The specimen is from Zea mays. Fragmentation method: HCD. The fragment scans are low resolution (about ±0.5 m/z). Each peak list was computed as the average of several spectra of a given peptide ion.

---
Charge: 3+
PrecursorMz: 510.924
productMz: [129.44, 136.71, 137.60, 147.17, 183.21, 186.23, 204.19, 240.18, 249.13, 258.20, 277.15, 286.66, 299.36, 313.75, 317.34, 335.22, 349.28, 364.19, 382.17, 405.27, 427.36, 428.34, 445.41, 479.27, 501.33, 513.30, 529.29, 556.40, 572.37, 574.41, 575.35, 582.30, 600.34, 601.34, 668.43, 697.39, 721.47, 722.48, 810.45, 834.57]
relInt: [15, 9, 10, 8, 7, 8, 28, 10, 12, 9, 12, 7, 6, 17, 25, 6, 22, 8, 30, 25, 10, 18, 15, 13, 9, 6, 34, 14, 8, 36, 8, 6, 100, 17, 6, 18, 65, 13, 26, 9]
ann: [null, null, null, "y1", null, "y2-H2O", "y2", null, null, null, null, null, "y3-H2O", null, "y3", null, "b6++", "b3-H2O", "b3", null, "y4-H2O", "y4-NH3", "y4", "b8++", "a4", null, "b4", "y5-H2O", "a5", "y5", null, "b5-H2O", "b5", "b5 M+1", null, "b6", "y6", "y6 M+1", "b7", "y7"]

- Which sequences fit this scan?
  DEHFAPLFEQIGK
Assignment confidence: 99%

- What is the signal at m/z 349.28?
  m/z 349.28 represents b6++, namely the first 6 residues (DEHFAP), charge 2+.